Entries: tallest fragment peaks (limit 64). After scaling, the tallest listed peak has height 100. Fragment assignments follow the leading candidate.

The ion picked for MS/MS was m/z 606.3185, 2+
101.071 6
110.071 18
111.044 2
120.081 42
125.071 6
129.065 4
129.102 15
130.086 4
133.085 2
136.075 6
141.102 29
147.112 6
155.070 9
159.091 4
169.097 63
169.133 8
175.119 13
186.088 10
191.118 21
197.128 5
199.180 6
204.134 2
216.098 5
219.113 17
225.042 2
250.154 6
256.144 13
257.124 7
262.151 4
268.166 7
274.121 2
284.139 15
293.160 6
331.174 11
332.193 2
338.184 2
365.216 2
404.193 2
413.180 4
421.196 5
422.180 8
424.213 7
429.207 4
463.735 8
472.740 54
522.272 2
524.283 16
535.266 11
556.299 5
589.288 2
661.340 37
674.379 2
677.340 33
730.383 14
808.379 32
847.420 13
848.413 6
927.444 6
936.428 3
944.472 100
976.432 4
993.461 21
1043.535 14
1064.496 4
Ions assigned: imm(H) 110.071; imm(Y) 136.075; a2+ 141.102; imm(W) 159.091; b2+ 169.097; int. PV-CO 169.133; y1+ 175.119; int. PV 197.128; b3-H2O+ 250.154; int. PW-CO 256.144; b3+ 268.166; int. PW 284.139; y5++ 331.174; y2+ 338.184; b4+ 365.216; int. PWH 421.196; y6++ 424.213; y7-H2O++ 463.735; y7++ 472.740; y8++ 522.272; y4+ 524.283; y5+ 661.340; y6+ 847.420; y7-NH3+ 927.444; y7+ 944.472; y8+ 1043.535
Candidates: {"APVPWHSVYR": "near certain"}
Mods: none
Chemical formula: C58H82N16O13
Mass error: -1.9 ppm
Backbone bonds with an ion: 7 of 9
Protein: Dynein axonemal heavy chain 3 (DNAH3, Q8TD57)
Neutral mass: 1210.622 Da
Likely interfering peptide: FAGQMAALC(+57.02)SR [z=2] - b2+ 219.113; y2+ 262.151; b4+ 404.193; y3+ 422.180; y4+ 535.266; y6+ 677.340; y7+ 808.379; y9+ 993.461; y10+ 1064.496

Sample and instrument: Sample source (organism): Homo sapiens. Experimental condition: material: ejaculated spermatozoa. Proteolytic enzyme: trypsin. For these spectra the fragmentation method was HCD.